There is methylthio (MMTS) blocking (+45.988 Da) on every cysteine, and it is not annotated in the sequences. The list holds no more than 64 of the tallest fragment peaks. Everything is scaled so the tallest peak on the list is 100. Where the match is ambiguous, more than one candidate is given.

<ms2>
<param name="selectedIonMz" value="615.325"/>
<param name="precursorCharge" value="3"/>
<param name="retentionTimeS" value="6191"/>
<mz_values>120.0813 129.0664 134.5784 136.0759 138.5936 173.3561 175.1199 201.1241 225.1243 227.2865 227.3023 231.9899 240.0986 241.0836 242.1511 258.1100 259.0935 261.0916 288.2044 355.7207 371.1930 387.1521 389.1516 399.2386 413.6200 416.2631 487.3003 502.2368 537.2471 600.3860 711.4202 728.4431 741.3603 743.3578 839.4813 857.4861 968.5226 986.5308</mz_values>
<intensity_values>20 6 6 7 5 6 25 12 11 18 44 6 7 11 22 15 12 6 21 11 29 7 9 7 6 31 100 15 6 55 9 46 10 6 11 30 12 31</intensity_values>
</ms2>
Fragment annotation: 175.1199 y1 +R, 288.2044 y2 +L, 416.2631 y3 +Q, 487.3003 y4 +A, 600.3860 y5 +L, 728.4431 y6 +Q, 857.4861 y7 +E, 986.5308 y8 +E, 242.1511 b2 +IQ, 371.1930 b3 +E, 502.2368 b4 +M, 399.2386 y3-NH3, 711.4202 y6-NH3, 839.4813 y7-H2O, 968.5226 y8-H2O, 225.1243 b2-NH3, 741.3603 b7-H2O, 240.0986 int(QE-H2O), 241.0836 int(EE-H2O), 258.1100 int(QE), 259.0935 int(EE), 261.0916 int(EM), 387.1521 int(EEQ), 389.1516 int(QEM)
Hits:
  IQEMIGSVEEQLAQLR - 0.99
Chemical formula: C78H134N22O27S | Matched intensity: 77% | Backbone bonds with an ion: 11 of 15 | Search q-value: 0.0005 | From protein: Keratin, type I cytoskeletal 14 (KRT14, P02533) | Organism: Homo sapiens | Precursor neutral mass: 1842.953 Da | Cleavage: one end was not made by the enzyme

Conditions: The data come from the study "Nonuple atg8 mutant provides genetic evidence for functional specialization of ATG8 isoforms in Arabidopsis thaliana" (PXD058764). The specimen is from Arabidopsis thaliana. Sample conditions: strain: Col-0; material: seedlings, 7-day-old; extract: streptavidin pull-down of biotinylated proteins, on-bead trypsin digest. The digest was prepared with trypsin. Precursors were fragmented using HCD; instrument: Orbitrap Exploris 480.